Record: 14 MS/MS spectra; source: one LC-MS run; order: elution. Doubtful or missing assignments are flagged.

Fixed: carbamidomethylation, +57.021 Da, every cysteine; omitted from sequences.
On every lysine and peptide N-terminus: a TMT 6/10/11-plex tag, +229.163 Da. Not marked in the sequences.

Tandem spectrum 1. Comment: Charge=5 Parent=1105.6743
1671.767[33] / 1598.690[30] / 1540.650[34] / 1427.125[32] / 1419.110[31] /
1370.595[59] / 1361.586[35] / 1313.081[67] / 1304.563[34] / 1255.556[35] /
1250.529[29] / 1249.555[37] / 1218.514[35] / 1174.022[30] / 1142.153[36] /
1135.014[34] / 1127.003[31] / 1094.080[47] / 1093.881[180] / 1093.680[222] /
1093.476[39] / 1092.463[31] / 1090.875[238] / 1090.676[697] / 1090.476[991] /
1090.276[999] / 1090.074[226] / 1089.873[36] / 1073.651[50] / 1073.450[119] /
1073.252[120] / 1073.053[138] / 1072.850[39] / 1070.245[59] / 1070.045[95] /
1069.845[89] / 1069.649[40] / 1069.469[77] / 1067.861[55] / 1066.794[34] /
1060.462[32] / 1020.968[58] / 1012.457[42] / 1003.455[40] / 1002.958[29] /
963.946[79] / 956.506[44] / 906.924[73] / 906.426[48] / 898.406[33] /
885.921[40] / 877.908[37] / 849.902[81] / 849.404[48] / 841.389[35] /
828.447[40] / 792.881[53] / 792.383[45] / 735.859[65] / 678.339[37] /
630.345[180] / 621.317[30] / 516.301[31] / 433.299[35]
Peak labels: no ion series assigned
Sequences that fit: no confident match
Precursor neutral mass: 5523.335 Da

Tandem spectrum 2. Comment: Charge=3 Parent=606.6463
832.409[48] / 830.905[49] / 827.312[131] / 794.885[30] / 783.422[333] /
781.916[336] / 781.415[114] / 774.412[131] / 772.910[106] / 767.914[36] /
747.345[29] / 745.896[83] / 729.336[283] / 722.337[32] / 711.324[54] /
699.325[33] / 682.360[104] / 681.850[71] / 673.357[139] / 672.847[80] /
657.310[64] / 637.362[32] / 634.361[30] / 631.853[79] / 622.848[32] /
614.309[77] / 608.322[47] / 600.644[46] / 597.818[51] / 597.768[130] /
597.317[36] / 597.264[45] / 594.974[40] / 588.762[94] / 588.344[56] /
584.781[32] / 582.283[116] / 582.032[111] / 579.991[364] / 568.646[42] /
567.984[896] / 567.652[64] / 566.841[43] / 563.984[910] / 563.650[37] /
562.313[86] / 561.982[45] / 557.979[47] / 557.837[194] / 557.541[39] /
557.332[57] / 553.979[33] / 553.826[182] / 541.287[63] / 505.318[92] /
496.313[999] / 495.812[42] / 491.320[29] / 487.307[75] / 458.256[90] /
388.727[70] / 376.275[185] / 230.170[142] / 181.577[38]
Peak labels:
376.275 y1
505.318 y2
634.361 y3
496.313 y4++
827.312 b5
657.310 b7++
487.307 y2-H2O
729.336 b5-H3PO4
608.322 b7-H3PO4++
672.847 b8-H3PO4++
600.644 precursor-H2O+++
230.170 cleaved tag
Sequences that fit: {"NS(ph)SDNKEEK": "20%", "NSS(ph)DNKEEK": "20%", "NSS(ph)NDKEEK": "15%"}
Precursor neutral mass: 1816.917 Da

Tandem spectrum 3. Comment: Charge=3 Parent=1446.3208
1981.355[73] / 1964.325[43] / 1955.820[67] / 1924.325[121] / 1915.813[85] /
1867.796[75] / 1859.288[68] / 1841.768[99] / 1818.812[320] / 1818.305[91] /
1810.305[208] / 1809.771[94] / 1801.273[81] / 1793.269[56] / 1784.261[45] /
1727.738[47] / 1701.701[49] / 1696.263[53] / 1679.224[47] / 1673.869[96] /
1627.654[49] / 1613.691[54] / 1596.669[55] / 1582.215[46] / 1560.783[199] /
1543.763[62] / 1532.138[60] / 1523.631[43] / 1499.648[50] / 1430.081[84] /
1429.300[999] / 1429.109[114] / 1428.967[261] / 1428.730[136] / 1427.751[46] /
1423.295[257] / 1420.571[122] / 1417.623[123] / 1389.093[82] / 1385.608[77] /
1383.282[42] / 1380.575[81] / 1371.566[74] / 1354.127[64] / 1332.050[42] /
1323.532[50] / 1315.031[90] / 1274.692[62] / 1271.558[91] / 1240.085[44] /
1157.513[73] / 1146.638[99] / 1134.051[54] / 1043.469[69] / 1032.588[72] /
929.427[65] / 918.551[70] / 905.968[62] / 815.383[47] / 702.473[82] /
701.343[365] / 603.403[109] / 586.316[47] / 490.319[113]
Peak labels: no ion series assigned
Sequences that fit: no reliable match
Precursor neutral mass: 4335.941 Da

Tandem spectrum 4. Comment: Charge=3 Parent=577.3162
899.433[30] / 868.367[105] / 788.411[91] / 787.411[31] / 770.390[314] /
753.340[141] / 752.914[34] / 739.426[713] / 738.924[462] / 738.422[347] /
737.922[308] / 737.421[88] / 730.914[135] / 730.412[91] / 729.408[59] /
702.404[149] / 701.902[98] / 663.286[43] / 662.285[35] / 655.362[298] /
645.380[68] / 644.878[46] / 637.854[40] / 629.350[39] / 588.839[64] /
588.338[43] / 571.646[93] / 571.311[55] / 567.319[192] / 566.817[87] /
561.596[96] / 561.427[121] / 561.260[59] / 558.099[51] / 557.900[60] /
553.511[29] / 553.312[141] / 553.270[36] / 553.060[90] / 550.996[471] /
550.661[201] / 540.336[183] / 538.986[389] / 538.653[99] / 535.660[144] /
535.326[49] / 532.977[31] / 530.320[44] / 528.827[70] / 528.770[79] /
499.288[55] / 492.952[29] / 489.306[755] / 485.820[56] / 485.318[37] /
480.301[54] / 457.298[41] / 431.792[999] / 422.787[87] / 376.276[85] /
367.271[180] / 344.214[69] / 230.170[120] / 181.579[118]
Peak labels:
376.276 y1
367.271 y2++
431.792 y3++
489.306 y4++
344.214 b1
457.298 b2
753.340 b4
868.367 b5
422.787 y3-H2O++
480.301 y4-H2O++
588.338 y6-H3PO4++
644.878 y7-H3PO4++
540.336 b3-H3PO4
655.362 b4-H3PO4
770.390 b5-H3PO4
899.433 b6-H3PO4
571.311 precursor-H2O+++
571.646 precursor-NH3+++
230.170 cleaved tag
645.380 y7-H3PO4++ iso1
Sequences that fit: {"NIT(ph)DDEKK": "99%"}
PTMs: phosphorylation on T3
Calculated monoisotopic mass: 1728.9268 Da
Share of listed intensity explained: 40%
Precursor neutral mass: 1728.927 Da

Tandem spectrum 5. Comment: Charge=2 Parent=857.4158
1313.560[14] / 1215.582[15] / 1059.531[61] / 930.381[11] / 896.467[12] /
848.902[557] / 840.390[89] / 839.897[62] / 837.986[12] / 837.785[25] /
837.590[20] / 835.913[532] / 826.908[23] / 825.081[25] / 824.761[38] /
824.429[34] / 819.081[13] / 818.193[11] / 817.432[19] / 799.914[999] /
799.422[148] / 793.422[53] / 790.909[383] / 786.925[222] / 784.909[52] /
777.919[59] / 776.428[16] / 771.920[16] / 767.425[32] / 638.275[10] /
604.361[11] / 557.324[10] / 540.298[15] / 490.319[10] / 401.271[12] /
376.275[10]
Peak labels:
376.275 y1
490.319 y2
604.361 y3
767.425 y4
930.381 b6-NH3
848.902 precursor-NH3++
Sequences that fit: {"NS(ph)TFTSYNNK": "30%", "NST(ph)FTSYNNK": "20%", "NSTFT(ph)SYNNK": "10%", "NSTFTS(ph)YNNK": "10%"}
The site of the modification is ambiguous.
Precursor neutral mass: 1712.817 Da

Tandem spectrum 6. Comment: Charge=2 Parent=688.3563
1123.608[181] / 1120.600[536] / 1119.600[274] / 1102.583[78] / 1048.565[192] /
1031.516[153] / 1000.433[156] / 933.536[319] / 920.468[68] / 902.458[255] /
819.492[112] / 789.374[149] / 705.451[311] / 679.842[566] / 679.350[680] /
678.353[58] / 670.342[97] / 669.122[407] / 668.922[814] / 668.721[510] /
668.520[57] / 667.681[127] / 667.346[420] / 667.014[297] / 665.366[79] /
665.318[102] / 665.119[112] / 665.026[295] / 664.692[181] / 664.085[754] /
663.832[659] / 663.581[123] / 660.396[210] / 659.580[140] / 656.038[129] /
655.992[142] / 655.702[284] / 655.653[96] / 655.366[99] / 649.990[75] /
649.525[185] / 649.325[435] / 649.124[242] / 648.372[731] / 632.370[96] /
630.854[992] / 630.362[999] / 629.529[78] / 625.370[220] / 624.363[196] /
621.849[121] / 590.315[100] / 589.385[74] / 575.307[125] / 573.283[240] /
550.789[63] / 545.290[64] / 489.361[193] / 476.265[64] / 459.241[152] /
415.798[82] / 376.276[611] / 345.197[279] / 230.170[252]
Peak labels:
376.276 y1
489.361 y2
1031.516 y6
345.197 b1
459.241 b2
573.283 b3
1000.433 b6
705.451 y4-H3PO4
819.492 y5-H3PO4
933.536 y6-H3PO4
789.374 b5-H3PO4
902.458 b6-H3PO4
545.290 a3
679.350 precursor-H2O++
679.842 precursor-NH3++
230.170 cleaved tag
Sequences that fit: {"DNNS(ph)FLK": "75%"}
Precursor neutral mass: 1374.698 Da

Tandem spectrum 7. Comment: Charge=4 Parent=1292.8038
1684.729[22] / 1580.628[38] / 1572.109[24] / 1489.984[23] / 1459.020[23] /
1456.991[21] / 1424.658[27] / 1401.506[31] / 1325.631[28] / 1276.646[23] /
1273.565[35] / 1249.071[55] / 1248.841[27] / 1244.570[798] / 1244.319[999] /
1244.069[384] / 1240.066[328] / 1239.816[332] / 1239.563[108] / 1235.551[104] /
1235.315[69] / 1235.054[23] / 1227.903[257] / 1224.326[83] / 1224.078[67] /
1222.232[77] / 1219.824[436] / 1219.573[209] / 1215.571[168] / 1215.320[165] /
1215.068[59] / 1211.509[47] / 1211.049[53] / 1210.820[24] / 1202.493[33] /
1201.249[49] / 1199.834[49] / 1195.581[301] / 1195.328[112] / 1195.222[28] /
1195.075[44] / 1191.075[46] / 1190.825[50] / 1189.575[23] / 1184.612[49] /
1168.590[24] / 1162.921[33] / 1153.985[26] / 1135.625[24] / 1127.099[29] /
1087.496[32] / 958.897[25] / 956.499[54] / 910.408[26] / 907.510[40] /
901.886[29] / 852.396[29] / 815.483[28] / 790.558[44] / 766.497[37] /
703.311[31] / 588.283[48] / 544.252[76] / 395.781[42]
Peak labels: no ion series assigned
Sequences that fit: no reliable match
Precursor neutral mass: 5167.186 Da

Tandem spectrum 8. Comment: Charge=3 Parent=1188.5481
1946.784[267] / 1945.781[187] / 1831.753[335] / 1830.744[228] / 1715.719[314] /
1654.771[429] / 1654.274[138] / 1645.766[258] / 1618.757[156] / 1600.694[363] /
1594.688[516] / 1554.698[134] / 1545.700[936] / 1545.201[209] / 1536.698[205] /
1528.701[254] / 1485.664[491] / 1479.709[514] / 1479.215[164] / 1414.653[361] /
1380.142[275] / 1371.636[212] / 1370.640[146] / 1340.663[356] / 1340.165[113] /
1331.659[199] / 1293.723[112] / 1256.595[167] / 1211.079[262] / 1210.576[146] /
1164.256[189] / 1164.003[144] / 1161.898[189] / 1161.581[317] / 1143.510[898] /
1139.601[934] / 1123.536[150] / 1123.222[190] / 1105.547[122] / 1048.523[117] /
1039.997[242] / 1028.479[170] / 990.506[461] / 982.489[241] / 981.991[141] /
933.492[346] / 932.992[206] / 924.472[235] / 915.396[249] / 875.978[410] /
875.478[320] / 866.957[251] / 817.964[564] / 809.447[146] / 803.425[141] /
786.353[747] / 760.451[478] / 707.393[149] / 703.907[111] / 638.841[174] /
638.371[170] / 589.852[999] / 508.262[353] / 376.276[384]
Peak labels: no ion series assigned
Sequences that fit: not identified
Precursor neutral mass: 3562.622 Da

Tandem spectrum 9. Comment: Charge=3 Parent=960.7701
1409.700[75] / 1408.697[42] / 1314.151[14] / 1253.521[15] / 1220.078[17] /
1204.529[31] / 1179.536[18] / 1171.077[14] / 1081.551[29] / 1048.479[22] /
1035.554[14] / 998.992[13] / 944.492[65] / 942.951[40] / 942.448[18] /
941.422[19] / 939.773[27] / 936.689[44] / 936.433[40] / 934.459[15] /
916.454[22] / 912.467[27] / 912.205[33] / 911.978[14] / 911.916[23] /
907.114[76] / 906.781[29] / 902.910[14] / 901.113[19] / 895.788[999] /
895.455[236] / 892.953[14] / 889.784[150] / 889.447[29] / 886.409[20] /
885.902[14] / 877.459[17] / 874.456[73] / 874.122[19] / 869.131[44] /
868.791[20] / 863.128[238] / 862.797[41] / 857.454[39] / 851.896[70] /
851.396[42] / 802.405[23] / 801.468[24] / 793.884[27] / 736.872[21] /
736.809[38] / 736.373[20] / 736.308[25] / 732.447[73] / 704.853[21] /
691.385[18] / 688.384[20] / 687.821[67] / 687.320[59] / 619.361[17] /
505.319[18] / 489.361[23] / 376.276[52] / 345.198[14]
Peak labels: no ion series assigned
Sequences that fit: unidentified
Precursor neutral mass: 2879.288 Da

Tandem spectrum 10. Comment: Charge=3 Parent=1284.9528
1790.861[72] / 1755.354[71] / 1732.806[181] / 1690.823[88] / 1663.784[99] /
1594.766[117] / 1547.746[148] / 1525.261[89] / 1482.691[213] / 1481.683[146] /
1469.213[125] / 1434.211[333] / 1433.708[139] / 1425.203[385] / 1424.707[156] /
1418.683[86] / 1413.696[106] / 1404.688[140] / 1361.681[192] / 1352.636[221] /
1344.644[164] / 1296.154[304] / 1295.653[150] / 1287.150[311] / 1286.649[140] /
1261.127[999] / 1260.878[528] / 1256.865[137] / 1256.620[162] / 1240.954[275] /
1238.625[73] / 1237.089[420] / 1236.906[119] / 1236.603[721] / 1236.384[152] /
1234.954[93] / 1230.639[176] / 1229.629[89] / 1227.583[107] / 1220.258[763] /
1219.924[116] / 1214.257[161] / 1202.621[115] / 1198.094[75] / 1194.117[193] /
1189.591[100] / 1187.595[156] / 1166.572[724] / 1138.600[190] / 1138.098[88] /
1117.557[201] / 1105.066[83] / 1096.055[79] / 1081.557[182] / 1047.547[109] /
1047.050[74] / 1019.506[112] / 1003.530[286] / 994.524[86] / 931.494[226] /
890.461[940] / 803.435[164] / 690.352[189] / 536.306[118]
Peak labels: no ion series assigned
Sequences that fit: unknown
Precursor neutral mass: 3851.837 Da

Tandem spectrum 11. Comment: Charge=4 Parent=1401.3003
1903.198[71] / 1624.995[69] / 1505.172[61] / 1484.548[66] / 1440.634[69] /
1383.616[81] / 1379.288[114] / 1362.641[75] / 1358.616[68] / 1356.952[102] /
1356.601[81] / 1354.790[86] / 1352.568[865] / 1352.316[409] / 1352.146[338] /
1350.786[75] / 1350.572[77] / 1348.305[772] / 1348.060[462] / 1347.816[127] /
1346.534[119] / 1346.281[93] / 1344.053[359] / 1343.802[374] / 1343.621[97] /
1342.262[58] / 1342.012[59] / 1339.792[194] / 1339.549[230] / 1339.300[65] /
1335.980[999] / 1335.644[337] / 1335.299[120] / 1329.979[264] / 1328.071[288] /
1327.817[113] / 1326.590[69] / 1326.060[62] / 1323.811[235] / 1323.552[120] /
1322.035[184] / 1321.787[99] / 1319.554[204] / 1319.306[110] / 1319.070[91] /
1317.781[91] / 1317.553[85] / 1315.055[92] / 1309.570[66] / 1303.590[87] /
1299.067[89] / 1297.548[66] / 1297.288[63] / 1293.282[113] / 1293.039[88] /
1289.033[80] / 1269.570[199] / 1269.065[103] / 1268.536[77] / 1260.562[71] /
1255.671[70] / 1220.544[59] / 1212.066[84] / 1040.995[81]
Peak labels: no ion series assigned
Sequences that fit: no peptide assigned
Precursor neutral mass: 5601.172 Da

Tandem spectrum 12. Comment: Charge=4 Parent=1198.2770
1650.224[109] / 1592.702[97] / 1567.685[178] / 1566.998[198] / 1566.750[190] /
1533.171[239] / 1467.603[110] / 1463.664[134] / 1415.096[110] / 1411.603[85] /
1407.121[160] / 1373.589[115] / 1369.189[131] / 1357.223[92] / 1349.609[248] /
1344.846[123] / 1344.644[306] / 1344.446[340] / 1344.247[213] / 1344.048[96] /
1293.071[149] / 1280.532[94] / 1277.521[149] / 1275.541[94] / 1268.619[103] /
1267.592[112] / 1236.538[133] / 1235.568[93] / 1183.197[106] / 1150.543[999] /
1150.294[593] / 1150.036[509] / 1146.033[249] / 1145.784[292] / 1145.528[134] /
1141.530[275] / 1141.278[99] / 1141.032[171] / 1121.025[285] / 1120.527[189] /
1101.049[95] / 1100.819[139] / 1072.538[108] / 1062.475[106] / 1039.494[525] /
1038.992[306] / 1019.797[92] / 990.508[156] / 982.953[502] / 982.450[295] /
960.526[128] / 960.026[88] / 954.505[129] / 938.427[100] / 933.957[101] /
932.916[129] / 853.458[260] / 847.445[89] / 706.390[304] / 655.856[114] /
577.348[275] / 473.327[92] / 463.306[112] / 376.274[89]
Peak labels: no ion series assigned
Sequences that fit: no reliable match
Precursor neutral mass: 4789.079 Da

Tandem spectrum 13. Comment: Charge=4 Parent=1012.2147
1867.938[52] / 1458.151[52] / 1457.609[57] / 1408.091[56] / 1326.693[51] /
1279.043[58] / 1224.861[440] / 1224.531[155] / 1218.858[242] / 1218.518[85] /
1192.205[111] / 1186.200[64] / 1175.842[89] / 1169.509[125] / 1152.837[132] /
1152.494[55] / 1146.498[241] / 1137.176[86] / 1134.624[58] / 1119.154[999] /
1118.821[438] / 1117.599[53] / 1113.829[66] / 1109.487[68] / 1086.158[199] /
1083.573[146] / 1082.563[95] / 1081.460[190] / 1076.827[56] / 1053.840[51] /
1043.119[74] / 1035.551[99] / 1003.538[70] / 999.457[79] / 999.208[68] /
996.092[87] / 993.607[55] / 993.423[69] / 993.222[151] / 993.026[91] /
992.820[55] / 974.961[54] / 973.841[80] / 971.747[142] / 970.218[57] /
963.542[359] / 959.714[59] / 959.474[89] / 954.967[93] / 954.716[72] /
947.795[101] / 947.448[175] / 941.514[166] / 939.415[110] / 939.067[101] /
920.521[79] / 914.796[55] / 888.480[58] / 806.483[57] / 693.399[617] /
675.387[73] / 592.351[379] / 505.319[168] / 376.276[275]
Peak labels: no ion series assigned
Sequences that fit: not identified
Precursor neutral mass: 4044.830 Da

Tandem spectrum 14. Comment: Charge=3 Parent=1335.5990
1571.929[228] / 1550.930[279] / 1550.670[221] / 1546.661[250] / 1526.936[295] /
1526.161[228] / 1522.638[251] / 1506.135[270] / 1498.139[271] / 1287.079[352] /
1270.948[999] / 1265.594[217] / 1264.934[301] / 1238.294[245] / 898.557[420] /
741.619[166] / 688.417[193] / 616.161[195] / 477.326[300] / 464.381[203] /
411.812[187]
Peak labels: no ion series assigned
Sequences that fit: no reliable match
Precursor neutral mass: 4003.775 Da

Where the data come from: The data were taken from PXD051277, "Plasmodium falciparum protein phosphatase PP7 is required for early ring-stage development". Species sampled: Plasmodium falciparum 3D7. Conditions of this sample: strain: 3D7 DiCre PP7-HA:loxP; material: schizonts (saponin-lysed parasite pellet); medium: RPMI 1640 with Albumax II in human erythrocytes; extract: SMOAC phosphopeptide enrichment, basic reversed-phase fractionation; tmt channels: vehicle (DMSO) vs rapamycin-induced PP7 disruption, 5 each; fraction: fraction 4. The protease used was trypsin. How were the spectra acquired? On Orbitrap Eclipse, using CID.